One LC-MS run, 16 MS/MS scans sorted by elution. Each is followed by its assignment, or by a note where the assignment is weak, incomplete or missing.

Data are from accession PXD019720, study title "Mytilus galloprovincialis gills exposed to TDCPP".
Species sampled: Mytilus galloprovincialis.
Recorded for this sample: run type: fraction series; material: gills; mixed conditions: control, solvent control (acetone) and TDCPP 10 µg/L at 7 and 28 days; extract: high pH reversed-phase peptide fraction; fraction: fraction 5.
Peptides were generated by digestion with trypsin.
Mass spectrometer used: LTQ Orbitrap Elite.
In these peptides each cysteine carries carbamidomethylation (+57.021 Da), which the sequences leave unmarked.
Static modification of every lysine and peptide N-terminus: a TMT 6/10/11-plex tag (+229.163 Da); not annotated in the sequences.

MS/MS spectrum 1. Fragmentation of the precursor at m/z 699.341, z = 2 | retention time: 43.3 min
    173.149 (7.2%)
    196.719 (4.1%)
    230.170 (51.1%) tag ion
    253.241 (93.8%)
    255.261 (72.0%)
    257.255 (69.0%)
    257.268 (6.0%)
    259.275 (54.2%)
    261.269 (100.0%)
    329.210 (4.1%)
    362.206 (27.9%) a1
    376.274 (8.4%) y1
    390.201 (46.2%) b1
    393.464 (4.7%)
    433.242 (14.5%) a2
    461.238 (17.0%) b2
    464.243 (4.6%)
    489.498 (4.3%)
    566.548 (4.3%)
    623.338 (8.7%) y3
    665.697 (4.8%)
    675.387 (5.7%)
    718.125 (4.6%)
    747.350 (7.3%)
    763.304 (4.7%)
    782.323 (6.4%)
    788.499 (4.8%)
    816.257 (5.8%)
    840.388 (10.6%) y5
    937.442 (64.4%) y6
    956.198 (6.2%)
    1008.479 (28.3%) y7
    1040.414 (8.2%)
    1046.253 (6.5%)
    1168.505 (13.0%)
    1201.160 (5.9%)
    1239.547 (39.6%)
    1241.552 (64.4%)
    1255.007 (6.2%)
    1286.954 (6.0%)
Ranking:
1. CAPGCSCK [secure]
Matched intensity: 31%; Bond coverage: 5 of 7; Neutral mass: 1396.667 Da

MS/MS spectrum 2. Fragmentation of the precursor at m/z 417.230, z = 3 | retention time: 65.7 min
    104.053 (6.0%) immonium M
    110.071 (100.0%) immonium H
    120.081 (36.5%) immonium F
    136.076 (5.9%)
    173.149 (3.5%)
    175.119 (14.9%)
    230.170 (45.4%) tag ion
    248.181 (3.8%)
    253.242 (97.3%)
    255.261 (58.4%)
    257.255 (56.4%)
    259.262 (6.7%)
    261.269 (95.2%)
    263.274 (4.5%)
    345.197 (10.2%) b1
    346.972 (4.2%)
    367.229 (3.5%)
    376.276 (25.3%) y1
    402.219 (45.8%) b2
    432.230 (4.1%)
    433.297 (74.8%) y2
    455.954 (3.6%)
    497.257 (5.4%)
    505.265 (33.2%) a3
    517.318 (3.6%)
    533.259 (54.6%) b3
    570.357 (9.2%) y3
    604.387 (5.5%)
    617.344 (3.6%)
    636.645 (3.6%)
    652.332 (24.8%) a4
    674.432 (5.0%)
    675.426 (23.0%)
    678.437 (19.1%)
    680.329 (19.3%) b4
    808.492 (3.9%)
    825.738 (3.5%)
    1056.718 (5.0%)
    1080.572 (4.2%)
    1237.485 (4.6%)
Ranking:
1. DGMFHGK [secure]
Matched intensity: 52%; Bond coverage: 6 of 6; Neutral mass: 1248.668 Da

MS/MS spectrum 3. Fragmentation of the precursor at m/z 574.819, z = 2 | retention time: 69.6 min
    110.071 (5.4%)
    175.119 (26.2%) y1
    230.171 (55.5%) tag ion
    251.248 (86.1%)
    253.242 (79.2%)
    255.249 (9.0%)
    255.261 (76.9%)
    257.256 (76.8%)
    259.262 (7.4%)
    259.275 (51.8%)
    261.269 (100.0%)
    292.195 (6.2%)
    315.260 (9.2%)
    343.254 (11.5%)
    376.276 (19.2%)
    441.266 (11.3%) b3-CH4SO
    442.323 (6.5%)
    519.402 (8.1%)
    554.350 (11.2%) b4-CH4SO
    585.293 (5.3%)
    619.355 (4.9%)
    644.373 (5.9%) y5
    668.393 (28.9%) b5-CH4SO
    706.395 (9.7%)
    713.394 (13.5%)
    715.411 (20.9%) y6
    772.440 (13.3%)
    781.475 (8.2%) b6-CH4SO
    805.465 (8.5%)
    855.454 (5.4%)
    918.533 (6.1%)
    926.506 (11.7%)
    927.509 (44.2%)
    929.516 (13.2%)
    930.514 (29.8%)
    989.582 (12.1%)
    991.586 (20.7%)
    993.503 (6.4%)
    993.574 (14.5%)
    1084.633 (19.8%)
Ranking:
1. GM[Oxidation]ALNLER [probable]
Matched intensity: 17%; Bond coverage: 3 of 7; Neutral mass: 1147.623 Da

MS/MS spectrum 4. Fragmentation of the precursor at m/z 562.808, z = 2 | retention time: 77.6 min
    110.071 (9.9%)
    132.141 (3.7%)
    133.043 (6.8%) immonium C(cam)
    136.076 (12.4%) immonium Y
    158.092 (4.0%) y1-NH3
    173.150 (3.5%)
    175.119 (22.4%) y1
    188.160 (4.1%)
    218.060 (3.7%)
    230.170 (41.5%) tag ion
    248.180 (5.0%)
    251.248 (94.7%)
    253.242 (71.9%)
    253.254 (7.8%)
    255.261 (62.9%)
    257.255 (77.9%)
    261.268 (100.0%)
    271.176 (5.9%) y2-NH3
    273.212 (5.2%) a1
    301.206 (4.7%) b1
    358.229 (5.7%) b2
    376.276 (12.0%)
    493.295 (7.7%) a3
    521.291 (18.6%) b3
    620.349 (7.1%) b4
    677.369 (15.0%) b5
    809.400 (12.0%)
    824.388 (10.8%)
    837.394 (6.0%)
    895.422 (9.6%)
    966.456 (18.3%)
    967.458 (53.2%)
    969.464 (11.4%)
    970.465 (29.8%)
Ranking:
1. AGYVGCLR [probable]
Matched intensity: 20%; Bond coverage: 6 of 7; Neutral mass: 1123.601 Da

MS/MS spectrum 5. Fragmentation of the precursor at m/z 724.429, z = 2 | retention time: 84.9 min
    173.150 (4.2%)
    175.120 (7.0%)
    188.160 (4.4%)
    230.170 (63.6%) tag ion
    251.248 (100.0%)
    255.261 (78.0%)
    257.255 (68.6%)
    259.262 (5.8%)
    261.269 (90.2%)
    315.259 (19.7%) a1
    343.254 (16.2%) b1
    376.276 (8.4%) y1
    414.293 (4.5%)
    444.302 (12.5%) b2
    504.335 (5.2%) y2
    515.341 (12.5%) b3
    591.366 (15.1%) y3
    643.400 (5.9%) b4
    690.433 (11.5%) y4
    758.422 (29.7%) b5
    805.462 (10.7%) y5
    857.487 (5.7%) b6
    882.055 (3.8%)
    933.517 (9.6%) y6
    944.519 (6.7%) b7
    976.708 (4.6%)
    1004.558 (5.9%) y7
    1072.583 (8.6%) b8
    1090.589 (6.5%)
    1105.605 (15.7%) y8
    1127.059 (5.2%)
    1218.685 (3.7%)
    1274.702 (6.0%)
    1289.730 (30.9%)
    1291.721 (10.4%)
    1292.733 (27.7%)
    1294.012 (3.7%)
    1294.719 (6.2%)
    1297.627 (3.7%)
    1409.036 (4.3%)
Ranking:
1. ITAQDVSQK [secure]
Matched intensity: 35%; Bond coverage: 8 of 8; Neutral mass: 1446.843 Da

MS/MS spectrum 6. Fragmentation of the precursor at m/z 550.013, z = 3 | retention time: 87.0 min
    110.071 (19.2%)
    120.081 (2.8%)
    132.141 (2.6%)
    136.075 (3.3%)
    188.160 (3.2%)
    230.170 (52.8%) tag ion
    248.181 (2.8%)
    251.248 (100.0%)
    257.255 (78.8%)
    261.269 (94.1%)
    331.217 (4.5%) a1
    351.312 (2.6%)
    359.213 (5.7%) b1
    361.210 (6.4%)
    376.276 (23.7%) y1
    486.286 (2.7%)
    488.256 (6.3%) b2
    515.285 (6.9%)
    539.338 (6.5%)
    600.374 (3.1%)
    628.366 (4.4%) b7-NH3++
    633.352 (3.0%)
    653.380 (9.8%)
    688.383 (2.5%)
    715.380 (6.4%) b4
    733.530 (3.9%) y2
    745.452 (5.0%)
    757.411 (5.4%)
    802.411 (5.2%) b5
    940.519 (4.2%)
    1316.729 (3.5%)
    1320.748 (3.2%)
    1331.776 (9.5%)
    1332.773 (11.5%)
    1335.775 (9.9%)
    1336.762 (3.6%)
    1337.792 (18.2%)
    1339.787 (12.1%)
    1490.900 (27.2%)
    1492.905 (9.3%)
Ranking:
1. EELNSLKK [probable]
Matched intensity: 19%; Bond coverage: 6 of 7; Neutral mass: 1647.017 Da

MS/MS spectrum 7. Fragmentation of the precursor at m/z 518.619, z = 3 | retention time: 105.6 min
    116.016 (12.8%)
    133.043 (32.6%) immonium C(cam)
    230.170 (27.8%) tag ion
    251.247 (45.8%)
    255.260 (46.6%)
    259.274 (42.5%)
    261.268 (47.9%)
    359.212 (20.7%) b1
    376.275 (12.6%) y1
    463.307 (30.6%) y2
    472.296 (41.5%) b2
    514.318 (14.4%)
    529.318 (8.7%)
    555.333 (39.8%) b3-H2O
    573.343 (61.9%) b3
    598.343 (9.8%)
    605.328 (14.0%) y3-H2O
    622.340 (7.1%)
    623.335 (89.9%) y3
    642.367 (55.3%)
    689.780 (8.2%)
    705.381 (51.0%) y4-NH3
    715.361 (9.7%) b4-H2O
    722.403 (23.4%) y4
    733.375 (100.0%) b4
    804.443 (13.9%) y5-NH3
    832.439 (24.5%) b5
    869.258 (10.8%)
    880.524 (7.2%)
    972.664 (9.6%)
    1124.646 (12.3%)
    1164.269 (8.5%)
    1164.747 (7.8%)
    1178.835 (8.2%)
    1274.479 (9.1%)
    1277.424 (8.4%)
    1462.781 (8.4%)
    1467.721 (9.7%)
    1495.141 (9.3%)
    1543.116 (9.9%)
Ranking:
1. ELTCVVCSK [secure]
Matched intensity: 59%; Bond coverage: 8 of 8; Neutral mass: 1552.835 Da

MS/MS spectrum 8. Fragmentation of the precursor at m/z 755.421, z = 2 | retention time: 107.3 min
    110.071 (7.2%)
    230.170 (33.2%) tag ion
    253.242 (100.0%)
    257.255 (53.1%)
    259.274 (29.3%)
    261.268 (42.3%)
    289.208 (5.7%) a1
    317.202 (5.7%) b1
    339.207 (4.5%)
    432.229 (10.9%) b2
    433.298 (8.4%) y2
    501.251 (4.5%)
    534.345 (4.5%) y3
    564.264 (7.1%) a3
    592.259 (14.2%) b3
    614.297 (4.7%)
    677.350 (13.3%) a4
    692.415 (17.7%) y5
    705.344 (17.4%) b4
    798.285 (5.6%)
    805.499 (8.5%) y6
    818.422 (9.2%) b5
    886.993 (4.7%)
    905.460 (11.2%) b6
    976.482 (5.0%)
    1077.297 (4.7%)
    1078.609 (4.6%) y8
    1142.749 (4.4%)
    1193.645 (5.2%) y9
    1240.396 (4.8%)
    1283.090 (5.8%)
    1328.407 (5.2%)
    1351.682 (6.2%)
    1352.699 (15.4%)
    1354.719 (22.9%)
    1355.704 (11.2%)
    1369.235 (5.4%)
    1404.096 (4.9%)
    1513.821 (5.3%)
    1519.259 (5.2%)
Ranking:
1. SDCLLSATGK [secure]
Matched intensity: 33%; Bond coverage: 8 of 9; Neutral mass: 1508.827 Da

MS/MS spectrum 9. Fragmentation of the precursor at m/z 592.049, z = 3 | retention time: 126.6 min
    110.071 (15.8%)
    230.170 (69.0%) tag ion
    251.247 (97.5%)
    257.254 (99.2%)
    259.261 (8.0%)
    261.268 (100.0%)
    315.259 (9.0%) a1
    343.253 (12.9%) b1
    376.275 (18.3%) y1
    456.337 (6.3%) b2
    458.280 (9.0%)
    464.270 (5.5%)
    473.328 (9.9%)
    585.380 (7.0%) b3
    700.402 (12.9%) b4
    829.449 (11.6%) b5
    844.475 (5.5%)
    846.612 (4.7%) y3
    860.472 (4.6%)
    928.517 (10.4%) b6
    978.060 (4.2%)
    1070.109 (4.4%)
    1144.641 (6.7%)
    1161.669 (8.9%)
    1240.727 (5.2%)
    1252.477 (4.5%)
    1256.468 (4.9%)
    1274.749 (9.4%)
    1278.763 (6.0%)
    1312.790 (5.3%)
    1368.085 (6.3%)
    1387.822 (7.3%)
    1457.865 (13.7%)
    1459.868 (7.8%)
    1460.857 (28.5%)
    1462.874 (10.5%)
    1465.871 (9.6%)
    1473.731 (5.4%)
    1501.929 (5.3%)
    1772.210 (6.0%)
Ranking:
1. ILEDEVLKK [probable]
Matched intensity: 24%; Bond coverage: 7 of 8; Neutral mass: 1773.125 Da

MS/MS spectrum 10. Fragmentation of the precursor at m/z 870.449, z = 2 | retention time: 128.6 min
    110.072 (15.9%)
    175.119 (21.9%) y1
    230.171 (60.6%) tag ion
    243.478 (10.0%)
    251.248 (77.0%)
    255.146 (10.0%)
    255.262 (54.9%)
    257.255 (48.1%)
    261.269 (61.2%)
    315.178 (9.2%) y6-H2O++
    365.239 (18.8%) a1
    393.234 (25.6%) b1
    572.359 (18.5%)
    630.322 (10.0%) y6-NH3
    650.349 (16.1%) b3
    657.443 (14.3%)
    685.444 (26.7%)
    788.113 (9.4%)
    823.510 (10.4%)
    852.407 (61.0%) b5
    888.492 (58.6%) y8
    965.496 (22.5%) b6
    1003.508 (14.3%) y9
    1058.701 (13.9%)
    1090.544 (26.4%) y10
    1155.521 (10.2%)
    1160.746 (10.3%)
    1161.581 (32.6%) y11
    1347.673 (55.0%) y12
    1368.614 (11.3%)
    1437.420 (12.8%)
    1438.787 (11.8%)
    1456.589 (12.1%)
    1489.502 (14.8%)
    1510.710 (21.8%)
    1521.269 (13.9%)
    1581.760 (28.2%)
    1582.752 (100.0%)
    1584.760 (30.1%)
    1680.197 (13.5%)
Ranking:
1. YWASDLQNSVATR [secure]
Matched intensity: 40%; Bond coverage: 7 of 12; Neutral mass: 1738.883 Da

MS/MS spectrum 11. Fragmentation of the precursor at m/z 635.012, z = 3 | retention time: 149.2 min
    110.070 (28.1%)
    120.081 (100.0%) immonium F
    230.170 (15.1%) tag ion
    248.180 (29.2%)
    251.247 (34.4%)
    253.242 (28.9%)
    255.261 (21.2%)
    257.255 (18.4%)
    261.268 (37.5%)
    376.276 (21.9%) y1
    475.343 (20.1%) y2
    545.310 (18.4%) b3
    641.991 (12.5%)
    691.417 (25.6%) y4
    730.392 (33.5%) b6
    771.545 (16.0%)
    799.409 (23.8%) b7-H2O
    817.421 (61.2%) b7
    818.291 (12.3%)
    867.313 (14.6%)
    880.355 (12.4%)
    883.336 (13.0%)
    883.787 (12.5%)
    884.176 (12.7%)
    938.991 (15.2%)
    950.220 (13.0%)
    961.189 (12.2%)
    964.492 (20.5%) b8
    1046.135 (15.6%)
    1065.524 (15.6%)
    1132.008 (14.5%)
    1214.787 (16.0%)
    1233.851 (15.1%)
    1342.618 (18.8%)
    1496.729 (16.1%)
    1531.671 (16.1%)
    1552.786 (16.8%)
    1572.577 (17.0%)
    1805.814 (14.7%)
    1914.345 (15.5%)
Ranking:
1. LSDAGGSFTFSEVK [secure]
Matched intensity: 39%; Bond coverage: 7 of 13; Neutral mass: 1902.014 Da

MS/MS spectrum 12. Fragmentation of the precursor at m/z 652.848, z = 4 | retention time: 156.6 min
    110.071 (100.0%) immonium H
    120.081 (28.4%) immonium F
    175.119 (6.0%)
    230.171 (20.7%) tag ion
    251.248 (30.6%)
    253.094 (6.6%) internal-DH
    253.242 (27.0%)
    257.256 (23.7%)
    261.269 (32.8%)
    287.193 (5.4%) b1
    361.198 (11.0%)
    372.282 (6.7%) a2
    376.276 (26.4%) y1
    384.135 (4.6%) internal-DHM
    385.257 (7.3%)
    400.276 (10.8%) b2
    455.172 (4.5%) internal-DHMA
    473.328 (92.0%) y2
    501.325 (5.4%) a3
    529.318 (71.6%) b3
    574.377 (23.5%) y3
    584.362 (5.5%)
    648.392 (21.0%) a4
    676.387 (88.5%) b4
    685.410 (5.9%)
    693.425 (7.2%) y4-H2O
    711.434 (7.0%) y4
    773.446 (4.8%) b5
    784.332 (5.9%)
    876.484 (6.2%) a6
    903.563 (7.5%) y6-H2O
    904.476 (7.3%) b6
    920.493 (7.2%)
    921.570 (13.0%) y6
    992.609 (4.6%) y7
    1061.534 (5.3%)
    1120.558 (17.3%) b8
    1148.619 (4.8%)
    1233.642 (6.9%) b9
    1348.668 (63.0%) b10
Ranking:
1. GIEFPMTDLDHMAPIHTPK [secure]
Matched intensity: 79%; Bond coverage: 15 of 18; Neutral mass: 2607.363 Da

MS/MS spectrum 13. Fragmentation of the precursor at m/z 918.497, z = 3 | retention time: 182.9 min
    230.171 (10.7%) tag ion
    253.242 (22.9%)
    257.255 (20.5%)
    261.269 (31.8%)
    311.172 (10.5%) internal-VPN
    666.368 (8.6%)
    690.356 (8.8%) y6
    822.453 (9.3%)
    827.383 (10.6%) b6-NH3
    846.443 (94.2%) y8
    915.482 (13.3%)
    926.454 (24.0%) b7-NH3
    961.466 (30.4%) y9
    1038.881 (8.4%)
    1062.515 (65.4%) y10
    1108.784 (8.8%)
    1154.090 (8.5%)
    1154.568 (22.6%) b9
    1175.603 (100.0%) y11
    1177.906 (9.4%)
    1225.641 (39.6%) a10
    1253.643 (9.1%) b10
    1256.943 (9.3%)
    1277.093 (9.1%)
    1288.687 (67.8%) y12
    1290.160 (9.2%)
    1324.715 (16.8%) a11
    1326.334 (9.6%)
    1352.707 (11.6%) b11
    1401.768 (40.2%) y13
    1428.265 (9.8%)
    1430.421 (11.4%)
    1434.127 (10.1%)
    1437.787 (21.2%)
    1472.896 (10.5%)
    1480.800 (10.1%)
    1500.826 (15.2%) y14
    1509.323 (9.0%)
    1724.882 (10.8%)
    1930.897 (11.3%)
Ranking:
1. NGDRDGVPNVVIILTDGVSNINSR [uncertain]
2. NGDRDGVPNVVLILTDGVSNINSR [uncertain]
Neutral mass: 2752.469 Da

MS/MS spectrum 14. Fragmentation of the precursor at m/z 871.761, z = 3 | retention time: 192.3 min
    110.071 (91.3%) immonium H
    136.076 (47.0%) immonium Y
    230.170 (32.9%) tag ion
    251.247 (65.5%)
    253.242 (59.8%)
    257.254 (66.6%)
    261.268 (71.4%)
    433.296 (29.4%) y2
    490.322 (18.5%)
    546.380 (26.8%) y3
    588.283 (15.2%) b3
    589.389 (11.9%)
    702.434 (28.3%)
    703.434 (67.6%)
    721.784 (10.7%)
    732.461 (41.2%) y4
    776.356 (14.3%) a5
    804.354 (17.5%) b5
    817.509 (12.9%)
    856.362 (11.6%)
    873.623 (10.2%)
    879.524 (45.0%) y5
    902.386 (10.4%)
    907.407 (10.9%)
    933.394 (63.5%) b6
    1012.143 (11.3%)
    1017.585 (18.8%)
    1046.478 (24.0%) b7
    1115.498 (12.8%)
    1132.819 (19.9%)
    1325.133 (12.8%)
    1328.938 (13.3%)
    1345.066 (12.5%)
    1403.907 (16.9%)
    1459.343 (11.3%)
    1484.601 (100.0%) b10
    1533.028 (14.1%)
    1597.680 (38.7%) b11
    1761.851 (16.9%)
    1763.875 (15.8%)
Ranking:
1. NEDSEELCYDLHFWIGK [secure]
Matched intensity: 48%; Bond coverage: 10 of 16; Neutral mass: 2612.261 Da

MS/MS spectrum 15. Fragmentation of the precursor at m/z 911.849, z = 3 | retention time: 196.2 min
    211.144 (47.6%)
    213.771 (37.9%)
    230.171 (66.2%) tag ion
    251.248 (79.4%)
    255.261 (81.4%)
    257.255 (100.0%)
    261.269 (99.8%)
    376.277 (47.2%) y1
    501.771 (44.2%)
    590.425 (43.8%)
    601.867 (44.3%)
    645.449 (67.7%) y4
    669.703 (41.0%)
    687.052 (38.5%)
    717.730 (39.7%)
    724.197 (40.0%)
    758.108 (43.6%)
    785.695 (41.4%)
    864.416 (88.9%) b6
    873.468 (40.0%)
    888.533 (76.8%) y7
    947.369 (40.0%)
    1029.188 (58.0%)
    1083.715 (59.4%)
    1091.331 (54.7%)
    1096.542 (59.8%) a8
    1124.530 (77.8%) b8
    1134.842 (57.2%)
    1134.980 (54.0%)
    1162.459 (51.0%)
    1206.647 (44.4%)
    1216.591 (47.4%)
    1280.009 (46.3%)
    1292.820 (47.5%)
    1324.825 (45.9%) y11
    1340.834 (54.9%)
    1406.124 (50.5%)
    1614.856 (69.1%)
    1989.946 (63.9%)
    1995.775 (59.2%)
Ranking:
1. SEETTSPYLATPLLLGGEGIVK [probable]
Matched intensity: 24%; Bond coverage: 6 of 21; Neutral mass: 2732.525 Da

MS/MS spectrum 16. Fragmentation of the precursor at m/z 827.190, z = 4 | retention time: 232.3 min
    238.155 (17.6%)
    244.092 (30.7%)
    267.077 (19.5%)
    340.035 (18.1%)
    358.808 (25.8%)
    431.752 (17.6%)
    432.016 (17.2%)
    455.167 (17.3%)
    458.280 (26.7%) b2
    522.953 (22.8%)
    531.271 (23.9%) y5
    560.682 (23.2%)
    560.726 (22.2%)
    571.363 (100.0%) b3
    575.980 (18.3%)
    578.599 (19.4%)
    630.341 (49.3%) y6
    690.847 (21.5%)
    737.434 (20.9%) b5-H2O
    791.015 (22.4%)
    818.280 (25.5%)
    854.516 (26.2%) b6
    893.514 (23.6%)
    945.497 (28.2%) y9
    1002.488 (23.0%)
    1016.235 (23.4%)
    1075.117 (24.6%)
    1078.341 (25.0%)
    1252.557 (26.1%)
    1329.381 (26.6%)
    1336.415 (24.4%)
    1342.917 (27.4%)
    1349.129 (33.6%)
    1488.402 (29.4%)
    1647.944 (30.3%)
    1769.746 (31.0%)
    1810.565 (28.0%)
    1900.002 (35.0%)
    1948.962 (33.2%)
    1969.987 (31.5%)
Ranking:
1. EVIPSVNEMEAFKDVDVAMLVGAMPR [uncertain]
Neutral mass: 3304.731 Da